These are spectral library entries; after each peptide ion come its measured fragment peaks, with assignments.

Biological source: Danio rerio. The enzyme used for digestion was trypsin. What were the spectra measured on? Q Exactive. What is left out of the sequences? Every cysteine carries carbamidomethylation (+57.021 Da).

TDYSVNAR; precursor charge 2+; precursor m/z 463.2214
70.066: 324
72.081: 821 imm(V)
74.061: 636 a1
84.045: 160
84.081: 110
86.060: 198
86.097: 231
101.071: 175
102.055: 140
110.071: 102
129.066: 180
129.102: 117
131.081: 222
136.075: 999 imm(Y)
141.102: 91
145.097: 111
159.076: 114
171.076: 462
173.128: 275
175.119: 228 y1
185.091: 168
187.107: 135 internal SV
189.086: 460 a2
201.123: 236
203.102: 406
204.133: 107
217.081: 540 b2
231.097: 405
244.165: 122
251.102: 150 internal YS
260.123: 176
301.186: 380
325.187: 140
360.198: 147 y3
459.265: 250 y4
546.298: 604 y5
568.343: 209
625.367: 98
639.380: 153
709.361: 488 y6
Match probability: 0.99

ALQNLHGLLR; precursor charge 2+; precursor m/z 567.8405
84.045: 284 imm(Q-NH3)
84.081: 162
86.097: 999 imm(L/I)
87.056: 70 imm(N)
101.071: 316 imm(Q)
102.055: 183
110.072: 256 imm(H)
120.081: 370
127.086: 85
129.102: 354
130.050: 71
136.076: 346
143.118: 112
147.113: 99
155.081: 126
157.133: 291 a2
159.092: 92
159.113: 82
175.119: 204 y1
185.128: 100 b2
187.143: 75
195.089: 77
201.123: 104
212.103: 100
223.107: 187
229.154: 299
251.102: 72
276.171: 76
283.176: 98
288.202: 119 y2
416.213: 198
458.309: 190 y4
467.267: 82 y8-NH3 2+
523.222: 91
595.369: 213 y5
622.290: 139
708.452: 67 y6
822.495: 157 y7
921.474: 71
950.541: 88
Match probability: 0.99